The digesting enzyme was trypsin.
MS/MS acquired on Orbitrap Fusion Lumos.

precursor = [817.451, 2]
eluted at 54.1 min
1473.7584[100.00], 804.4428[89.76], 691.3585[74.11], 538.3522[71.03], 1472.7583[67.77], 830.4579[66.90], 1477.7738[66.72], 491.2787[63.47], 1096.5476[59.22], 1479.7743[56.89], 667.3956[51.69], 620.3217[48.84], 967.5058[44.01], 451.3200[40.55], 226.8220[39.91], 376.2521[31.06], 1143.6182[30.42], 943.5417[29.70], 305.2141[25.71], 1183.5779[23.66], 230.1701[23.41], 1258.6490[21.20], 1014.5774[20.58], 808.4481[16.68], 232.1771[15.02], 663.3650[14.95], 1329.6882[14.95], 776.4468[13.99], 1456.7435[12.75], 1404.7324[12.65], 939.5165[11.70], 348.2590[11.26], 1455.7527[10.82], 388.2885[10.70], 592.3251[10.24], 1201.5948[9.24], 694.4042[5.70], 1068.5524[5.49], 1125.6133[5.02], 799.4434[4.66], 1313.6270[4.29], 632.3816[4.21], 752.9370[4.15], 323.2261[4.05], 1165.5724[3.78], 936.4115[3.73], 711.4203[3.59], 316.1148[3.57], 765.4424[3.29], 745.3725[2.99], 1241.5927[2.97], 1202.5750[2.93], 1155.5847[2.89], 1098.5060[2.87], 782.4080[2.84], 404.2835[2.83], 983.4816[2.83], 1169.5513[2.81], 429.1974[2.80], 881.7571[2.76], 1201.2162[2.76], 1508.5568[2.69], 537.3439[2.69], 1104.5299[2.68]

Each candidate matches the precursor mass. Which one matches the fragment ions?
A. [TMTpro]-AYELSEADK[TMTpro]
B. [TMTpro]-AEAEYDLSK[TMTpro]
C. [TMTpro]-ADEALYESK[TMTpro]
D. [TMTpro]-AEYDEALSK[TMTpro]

C

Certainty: firm
Marked peaks: 305.2141 whole tag | 316.1148 DEA internal | 348.2590 a1 | 376.2521 b1 | 429.1974 DEAL internal | 451.3200 y1 | 491.2787 b2 | 538.3522 y2 | 592.3251 a3 | 620.3217 b3 | 663.3650 a4 | 667.3956 y3 | 691.3585 b4 | 776.4468 a5 | 804.4428 b5 | 808.4481 p-H2O++ | 830.4579 y4 | 939.5165 a6 | 943.5417 y5 | 967.5058 b6 | 1014.5774 y6 | 1068.5524 a7 | 1096.5476 b7 | 1125.6133 y7-H2O | 1143.6182 y7 | 1155.5847 a8 | 1165.5724 b8-H2O | 1183.5779 b8 | 1258.6490 y8